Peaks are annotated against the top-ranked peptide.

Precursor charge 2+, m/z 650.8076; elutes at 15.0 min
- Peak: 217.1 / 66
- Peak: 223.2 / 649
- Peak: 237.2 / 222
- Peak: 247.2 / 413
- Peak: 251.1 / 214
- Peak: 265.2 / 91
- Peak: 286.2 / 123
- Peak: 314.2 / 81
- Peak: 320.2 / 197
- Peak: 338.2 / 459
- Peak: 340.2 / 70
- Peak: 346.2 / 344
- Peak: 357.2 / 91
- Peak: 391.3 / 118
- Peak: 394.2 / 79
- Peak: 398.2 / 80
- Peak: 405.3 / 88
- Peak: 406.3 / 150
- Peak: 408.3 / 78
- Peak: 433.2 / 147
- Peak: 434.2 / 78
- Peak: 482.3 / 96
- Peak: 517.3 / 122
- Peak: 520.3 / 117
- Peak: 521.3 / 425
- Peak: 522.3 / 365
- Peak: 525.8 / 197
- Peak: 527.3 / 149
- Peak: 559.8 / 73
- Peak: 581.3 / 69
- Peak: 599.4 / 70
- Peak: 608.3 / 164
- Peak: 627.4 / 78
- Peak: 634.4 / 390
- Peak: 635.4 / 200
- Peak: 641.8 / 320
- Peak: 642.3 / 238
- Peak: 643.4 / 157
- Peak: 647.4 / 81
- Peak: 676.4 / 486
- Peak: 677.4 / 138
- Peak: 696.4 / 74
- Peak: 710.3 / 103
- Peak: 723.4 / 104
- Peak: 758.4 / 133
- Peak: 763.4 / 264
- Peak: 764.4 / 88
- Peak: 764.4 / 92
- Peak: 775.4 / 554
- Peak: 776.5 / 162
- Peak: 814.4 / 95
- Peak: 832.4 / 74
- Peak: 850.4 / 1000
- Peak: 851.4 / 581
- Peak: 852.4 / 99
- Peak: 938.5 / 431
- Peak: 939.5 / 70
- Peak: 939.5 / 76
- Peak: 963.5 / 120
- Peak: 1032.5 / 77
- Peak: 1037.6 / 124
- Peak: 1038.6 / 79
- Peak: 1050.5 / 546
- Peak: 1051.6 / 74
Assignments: 406.3 = y(4), 521.3 = y(5) +N(+0.98), 634.4 = y(6) +L, 763.4 = y(7) +E, 850.4 = y(8) +S, 963.5 = y(9) +L, 482.3 = y(9) 2+, 1050.5 = y(10) +S, 525.8 = y(10) 2+, 251.1 = b(2) +SY, 338.2 = b(3) +S, 832.4 = y(8)-H2O, 1032.5 = y(10)-H2O, 320.2 = b(3)-H2O, 433.2 = b(4)-H2O, 520.3 = b(5)-H2O, 223.2 = a(2), 641.8 = parent-H2O 2+, 635.4 = y(6) iso1, 764.4 = y(7) iso1, 851.4 = y(8) iso1, 1051.6 = y(10) iso1
Peptide call: SYSLSELN(+0.98)GMAK
Posterior probability: 98%
Modifications: deamidation on N8 | Elemental formula: C55H89N13O21S | Theoretical neutral mass: 1299.6017 Da | Share of listed intensity explained: 50% | Backbone bonds with an ion: 7 of 11 | Protein match: Putative uncharacterized protein YHR045W (YHR045W, P38775) | Residues: 111-122 | Taxon: Saccharomyces cerevisiae | Observed mass: 1299.601 Da | Stretches of unproven order: S1-Y2, G9-K12

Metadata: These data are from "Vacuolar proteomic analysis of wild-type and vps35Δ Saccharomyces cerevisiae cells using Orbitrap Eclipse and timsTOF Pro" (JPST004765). Material from Saccharomyces cerevisiae was analysed. Sample conditions: strain: BY4741; material: isolated vacuoles; genotype: vps35 deletion; time: stationary phase. Proteins were proteolysed with trypsin. Fragment m/z values are accurate only to about 0.5.